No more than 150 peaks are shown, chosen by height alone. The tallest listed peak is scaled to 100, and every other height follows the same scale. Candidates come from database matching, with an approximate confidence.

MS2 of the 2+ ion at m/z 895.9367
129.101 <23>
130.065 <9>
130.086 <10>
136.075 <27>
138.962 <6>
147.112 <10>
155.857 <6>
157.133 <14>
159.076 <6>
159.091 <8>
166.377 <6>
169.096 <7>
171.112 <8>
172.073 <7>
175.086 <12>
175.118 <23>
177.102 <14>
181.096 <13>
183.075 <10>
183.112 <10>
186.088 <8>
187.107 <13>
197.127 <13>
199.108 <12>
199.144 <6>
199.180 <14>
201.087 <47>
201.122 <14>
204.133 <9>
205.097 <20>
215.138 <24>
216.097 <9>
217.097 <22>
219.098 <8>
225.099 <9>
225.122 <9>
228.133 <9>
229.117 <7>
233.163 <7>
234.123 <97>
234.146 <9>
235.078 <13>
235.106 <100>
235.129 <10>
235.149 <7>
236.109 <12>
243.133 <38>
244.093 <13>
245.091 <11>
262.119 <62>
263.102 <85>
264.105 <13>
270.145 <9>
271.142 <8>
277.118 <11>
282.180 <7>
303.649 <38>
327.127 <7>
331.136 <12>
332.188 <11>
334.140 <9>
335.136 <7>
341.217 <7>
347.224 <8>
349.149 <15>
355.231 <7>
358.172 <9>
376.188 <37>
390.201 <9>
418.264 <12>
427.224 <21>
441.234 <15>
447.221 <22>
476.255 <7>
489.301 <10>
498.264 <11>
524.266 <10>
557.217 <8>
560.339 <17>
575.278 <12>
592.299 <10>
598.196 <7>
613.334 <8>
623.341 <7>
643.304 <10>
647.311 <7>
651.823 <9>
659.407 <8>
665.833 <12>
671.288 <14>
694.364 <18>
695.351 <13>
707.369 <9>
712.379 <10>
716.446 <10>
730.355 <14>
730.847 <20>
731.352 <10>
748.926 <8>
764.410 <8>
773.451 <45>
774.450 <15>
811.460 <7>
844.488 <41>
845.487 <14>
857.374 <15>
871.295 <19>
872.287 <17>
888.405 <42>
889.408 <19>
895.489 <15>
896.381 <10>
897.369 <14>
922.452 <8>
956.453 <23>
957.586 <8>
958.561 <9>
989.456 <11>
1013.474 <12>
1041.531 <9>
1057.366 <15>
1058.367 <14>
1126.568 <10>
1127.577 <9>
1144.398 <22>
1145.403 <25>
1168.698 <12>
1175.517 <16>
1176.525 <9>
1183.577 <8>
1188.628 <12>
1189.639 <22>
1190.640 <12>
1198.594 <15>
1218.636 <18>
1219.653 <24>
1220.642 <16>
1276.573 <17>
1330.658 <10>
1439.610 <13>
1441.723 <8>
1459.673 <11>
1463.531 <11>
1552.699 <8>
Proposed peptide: NFSAGGHK[+58.0055]VGLGFELEA (fair)
Precursor neutral mass: 1789.859 Da
Fragment matches: 186.088: int(AGG); 201.087: y2-H2O; 216.097: int(SAG); 219.098: y2; 228.133: int(GLG); 234.123: a2; 245.091: b2-NH3; 262.119: b2; 331.136: b3-H2O; 332.188: y3; 334.140: int(GFE); 349.149: b3; 390.201: int(FEL); 447.221: int(LGFE); 592.299: b12 2+; 647.311: y6-H2O; 665.833: b13 2+; 671.288: b7; 730.355: b14 2+; 857.374: b8; 956.453: b9; 1013.474: b10; 1126.568: b11; 1127.577: b11 iso1; 1183.577: b12; 1330.658: b13; 1459.673: b14

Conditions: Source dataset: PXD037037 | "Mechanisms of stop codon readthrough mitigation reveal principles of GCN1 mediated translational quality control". Species listed for the study: Caenorhabditis elegans and Homo sapiens. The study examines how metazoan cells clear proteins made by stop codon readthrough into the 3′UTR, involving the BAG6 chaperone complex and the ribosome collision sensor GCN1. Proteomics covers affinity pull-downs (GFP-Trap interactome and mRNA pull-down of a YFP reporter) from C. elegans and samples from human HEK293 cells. Protein digestion was performed with trypsin. Data were collected with HCD fragmentation on Q Exactive HF.